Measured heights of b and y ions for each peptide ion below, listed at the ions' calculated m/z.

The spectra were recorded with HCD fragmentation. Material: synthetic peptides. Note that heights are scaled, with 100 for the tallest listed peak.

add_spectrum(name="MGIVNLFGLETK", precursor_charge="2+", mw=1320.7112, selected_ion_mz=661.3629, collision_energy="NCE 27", mzs=[147.11,189.07,248.16,302.15,377.20,401.22,490.29,510.79,515.26,547.31,628.35,694.38,775.42,807.46,921.50,1020.57,1133.66,1190.68], intensities=[11,28,14,73,9,12,7,5,8,35,11,79,5,28,100,82,6,25], ion=["y1","b2","y2","b3","y3","b4","y4","y9(2+)","b5","y5","b6","y6","b7","y7","y8","y9","y10","y11"])

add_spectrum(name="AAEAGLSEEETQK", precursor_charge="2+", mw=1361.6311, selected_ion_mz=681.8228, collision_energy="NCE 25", mzs=[143.08,147.11,272.12,275.17,343.16,376.22,400.18,505.26,513.27,546.26,600.30,610.79,634.30,646.30,763.35,850.38,963.46,1020.48,1091.52,1220.56], intensities=[39,11,52,6,20,11,18,13,24,11,9,23,17,10,27,100,26,83,47,11], ion=["b2","y1","b3","y2","b4","y3","b5","y4","b6","y10(2+)","b7","y11(2+)","y5","y12(2+)","y6","y7","y8","y9","y10","y11"])

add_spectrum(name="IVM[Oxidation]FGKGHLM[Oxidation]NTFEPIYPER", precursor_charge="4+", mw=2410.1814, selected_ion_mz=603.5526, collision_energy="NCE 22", mzs=[175.12,201.11,213.16,282.64,304.16,360.20,387.71,401.21,452.23,454.56,503.58,507.26,546.60,564.28,564.29,573.79,573.94,578.95,616.64,616.64,630.82,677.36,681.34,733.68,746.36,754.87,763.37,774.41,819.39,867.92,903.46,924.46,924.46,1005.99], intensities=[3,5,3,16,1,5,85,53,2,10,3,1,15,74,74,1,1,9,1,1,3,11,20,1,5,25,2,39,100,6,3,22,22,1], ion=["y1","y3(2+)","b2","y4(2+)","y2","b3","y6(2+)","y3","y7(2+)","b12(3+)","b13(3+)","b4","b14(3+)","y4","b5","b10(2+)","y14(3+)","b15(3+)","y15(3+)","b16(3+)","b11(2+)","y5","b12(2+)","y18(3+)","b19(3+)","b13(2+)","y12(2+)","y6","b14(2+)","b15(2+)","y7","y15(2+)","b16(2+)","b17(2+)"])

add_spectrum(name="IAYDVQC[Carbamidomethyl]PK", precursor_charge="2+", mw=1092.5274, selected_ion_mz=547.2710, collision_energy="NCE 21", mzs=[147.11,185.13,244.17,348.19,404.20,455.21,463.22,490.73,532.25,562.29,631.32,690.35,746.35,850.38,909.41,980.45], intensities=[3,50,5,6,11,49,9,9,16,6,13,4,33,3,100,33], ion=["y1","b2","y2","b3","y3","y7(2+)","b4","y8(2+)","y4","b5","y5","b6","y6","b7","y7","y8"])

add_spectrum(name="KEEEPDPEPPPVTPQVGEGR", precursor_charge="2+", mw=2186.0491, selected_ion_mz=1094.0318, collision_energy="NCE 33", mzs=[175.12,232.14,258.14,361.18,387.19,418.20,516.23,520.28,568.81,613.28,617.33,645.33,728.31,742.38,825.36,836.42,843.43,900.94,942.50,954.41,1039.55,1051.46,1136.61,1148.51,1233.66,1344.63,1362.70,1445.68,1459.75], intensities=[4,12,11,2,12,14,39,4,17,6,54,2,100,44,4,4,16,1,2,43,16,4,24,1,97,2,2,1,21], ion=["y1","y2","b2","y3","b3","y4","b4","y10(2+)","y11(2+)","b5","y12(2+)","y6","b6","y7","b7","y16(2+)","y8","y17(2+)","y9","b8","y10","b9","y11","b10","y12","b12","y13","b13","y14"])

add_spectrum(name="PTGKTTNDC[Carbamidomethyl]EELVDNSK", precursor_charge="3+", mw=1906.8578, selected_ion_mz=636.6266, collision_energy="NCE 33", mzs=[147.11,199.11,234.14,256.13,281.65,338.19,348.19,350.68,384.22,408.20,463.21,485.27,488.21,547.25,552.73,562.28,586.32,617.26,673.80,675.37,700.36,780.85,804.41,815.39,826.88,837.87,855.39,905.91,933.45,975.42,1093.48,1104.46,1208.51,1233.51,1322.55,1346.59,1423.60,1524.65], intensities=[15,26,25,3,2,4,51,4,12,32,99,5,13,4,17,100,5,33,10,74,11,2,67,18,5,3,23,43,37,5,17,5,10,9,5,2,6,6], ion=["y1","b2","y2","b3","y5(2+)","y6(2+)","y3","b7(2+)","b4","b8(2+)","y4","b5","b9(2+)","y9(2+)","b10(2+)","y5","b6","b11(2+)","b12(2+)","y6","b7","b14(2+)","y7","b8","y14(2+)","b15(2+)","y15(2+)","y16(2+)","y8","b9","y9","b10","y10","b11","y11","b12","y12","y13"])